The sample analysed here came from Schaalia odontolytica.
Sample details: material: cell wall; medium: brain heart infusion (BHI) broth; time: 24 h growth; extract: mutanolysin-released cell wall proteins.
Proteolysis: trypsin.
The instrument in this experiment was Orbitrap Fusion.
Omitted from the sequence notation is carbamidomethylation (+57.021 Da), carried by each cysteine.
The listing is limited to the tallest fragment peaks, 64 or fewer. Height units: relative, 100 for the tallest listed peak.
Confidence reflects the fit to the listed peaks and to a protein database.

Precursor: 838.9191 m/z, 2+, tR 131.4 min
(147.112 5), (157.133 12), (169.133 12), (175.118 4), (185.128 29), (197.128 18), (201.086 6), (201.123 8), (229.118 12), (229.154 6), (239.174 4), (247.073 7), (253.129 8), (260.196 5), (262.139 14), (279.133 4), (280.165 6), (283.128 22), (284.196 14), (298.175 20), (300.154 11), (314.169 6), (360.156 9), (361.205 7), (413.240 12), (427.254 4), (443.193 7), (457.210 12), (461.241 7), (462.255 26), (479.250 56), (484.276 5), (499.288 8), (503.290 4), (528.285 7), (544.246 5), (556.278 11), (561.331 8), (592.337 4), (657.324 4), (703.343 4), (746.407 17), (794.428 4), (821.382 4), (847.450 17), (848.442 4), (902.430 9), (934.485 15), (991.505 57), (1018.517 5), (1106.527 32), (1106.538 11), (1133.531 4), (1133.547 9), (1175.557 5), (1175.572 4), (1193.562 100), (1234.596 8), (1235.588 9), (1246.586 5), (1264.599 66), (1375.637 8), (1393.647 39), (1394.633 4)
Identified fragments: 147.112 = y1 +K, 262.139 = y2 +D, 361.205 = y3 +V, 462.255 = y4 +T, 746.407 = y7 +GQV, 847.450 = y8 +T, 934.485 = y9 +S, 991.505 = y10 +G, 1106.527 = y11 +D, 1193.562 = y12 +S, 1264.599 = y13 +A, 1393.647 = y14 +E, 185.128 = b2 +AL, 284.196 = b3 +V, 413.240 = b4 +E, 484.276 = b5 +A, 1175.557 = y12-18, 1246.586 = y13-18, 1375.637 = y14-18, 157.133 = a2, 201.086 = EA internal, 201.123 = VT internal, 229.118 = VE internal, 300.154 = VEA internal
Suggested sequence: ALVEASDGSTGQVTVDK
Conf.: very strong, 99%
Modifications: none | Molecular formula: C69H117N19O29 | Precursor mass error: -1.7 ppm | Intensity explained: 60% | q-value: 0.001 | Protein match: N5-carboxyaminoimidazole ribonucleotide synthase (purK, A0A2X0U3D1) | Location: 32-48 | Neutral mass: 1675.824 Da